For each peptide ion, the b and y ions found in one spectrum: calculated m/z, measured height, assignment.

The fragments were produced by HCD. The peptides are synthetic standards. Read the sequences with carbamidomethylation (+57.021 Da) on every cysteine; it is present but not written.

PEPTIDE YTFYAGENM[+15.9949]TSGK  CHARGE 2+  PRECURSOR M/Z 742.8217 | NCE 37
147.113 15 y1+
204.134 37 y2+
265.118 90 b2+
291.166 68 y3+
392.214 80 y4+
412.187 32 b3+
539.249 24 y5+
653.292 44 y6+
782.335 17 y7+
839.356 93 y8+
910.393 100 y9+
1073.457 37 y10+
1220.525 12 y11+
1321.573 2 y12+

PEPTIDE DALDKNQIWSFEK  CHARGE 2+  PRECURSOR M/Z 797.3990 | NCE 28
147.113 51 y1+
187.071 50 b2+
276.155 47 y2+
300.155 28 b3+
415.182 29 b4+
423.224 48 y3+
510.256 100 y4+
542.775 4 b9++
543.277 12 b5+
586.291 5 b10++
590.311 62 y9++
647.825 59 y10++
657.320 24 b6+
696.335 98 y5+
704.367 67 y11++
739.886 79 y12++
785.379 30 b7+
809.419 38 y6+
898.463 45 b8+
937.478 30 y7+
1051.521 88 y8+
1084.542 13 b9+
1171.574 11 b10+
1179.616 25 y9+
1294.643 33 y10+

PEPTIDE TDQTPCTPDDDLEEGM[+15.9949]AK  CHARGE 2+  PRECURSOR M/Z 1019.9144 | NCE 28
217.082 3 b2+
218.150 2 y2+
345.140 15 b3+
422.207 6 y4+
446.188 37 b4+
543.241 1 b5+
551.249 5 y5+
618.258 1 y11++
680.292 4 y6+
703.272 3 b6+
748.798 1 y13++
793.376 4 y7+
797.324 100 y14++
804.319 10 b7+
847.848 19 y15++
908.403 4 y8+
911.877 3 y16++
1023.430 4 y9+
1138.457 2 y10+
1235.510 45 y11+
1336.557 9 y12+
1496.588 2 y13+
1593.641 32 y14+
1694.688 1 y15+

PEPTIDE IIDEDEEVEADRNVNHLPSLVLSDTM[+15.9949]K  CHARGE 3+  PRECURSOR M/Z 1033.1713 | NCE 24
939.927 50 b16++
996.469 100 b17++
1106.576 75 y10+
1378.656 25 y24++
1436.169 25 y25++

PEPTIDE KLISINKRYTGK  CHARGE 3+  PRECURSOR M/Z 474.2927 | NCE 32
147.113 9 y1+
204.134 9 y2+
242.186 5 b2+
305.182 4 y3+
355.270 3 b3+
376.724 2 y6++
433.746 9 y7++
468.245 3 y4+
490.288 16 y8++
533.804 79 y9++
590.346 100 y10++
624.346 10 y5+
637.883 12 b11++
646.888 75 y11++
752.441 8 y6+
866.484 25 y7+
979.568 9 y8+
1066.600 31 y9+
1179.684 1 y10+

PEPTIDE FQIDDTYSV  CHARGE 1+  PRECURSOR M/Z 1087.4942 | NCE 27
276.134 100 b2+
368.182 6 y3+
389.218 23 b3+
504.245 25 b4+
619.272 24 b5+
699.283 5 y6+
720.320 50 b6+
812.367 14 y7+
883.383 43 b7+
970.415 16 b8+

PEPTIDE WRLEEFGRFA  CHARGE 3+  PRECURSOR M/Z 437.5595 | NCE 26
237.123 4 y2+
293.161 5 b4++
299.161 14 y5++
343.188 10 b2+
357.682 5 b5++
393.224 4 y3+
450.246 100 y4+
456.272 6 b3+
537.778 3 b8++
562.796 54 y9++
585.314 33 b4+
597.314 74 y5+
714.357 48 b5+
726.357 20 y6+
855.400 2 y7+
968.484 1 y8+

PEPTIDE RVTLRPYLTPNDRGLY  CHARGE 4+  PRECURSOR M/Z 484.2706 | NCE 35
182.081 86 y1+
256.177 2 b2+
295.165 2 y2+
312.161 1 y5++
313.708 16 b5++
357.224 3 b3+
362.235 4 b6++
367.557 5 b9+++
417.709 42 y7++
443.767 99 b7++
468.233 2 y8++
470.309 2 b4+
500.309 100 b8++
508.288 14 y4+
528.299 24 b13+++
547.306 45 b14+++
550.832 71 b9++
585.000 29 b15+++
599.359 1 b10++
606.306 1 y10++
623.315 24 y5+
656.380 3 b11++
713.894 8 b12++
737.358 30 y6+
834.410 43 y7+
886.526 1 b7+

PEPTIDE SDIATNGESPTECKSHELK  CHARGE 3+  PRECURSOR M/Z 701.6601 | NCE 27
203.066 9 b2+
260.197 4 y2+
316.150 23 b3+
387.187 10 b4+
488.235 3 b5+
613.330 3 y5+
614.803 7 y10++
658.319 13 y11++
722.840 4 y12++
751.351 29 y13++
808.373 43 y14++
858.896 90 y15++
894.415 100 y16++
901.456 1 y7+
950.957 16 y17++
1008.471 2 y18++
1228.599 6 y10+
1315.631 3 y11+